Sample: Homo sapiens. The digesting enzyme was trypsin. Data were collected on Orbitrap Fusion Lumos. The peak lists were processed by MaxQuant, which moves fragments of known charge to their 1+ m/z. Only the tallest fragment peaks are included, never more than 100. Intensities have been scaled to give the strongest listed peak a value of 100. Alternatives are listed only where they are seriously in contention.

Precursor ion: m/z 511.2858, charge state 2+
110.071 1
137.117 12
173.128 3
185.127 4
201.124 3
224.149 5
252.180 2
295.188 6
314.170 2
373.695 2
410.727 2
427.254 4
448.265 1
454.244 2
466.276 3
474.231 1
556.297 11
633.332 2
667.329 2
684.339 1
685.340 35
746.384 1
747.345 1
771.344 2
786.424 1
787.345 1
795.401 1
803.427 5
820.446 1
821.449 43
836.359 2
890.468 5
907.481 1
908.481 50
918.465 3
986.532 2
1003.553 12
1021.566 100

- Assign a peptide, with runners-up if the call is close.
  LSK(+8.01)EEIER(+10.01)
How sure: 0.99

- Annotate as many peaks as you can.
  185.127 y1; 314.170 y2; 427.254 y3; 556.297 y4; 685.340 y5; 821.449 y6; 908.481 y7; 201.124 b2; 466.276 b4; 667.329 y5-H2O; 890.468 y7-H2O; 448.265 b4-H2O; 173.128 a2; 1021.566 parent; 224.149 int SK(+8.01)

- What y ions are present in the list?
  y1, y2, y3, y4, y5, y6 and y7.

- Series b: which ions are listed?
  b2 and b4.

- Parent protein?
  Heat shock 70 kDa protein 1-like (HSPA1L, P34931), residues 512 to 519; the same sequence is also encoded elsewhere (other genes: 1).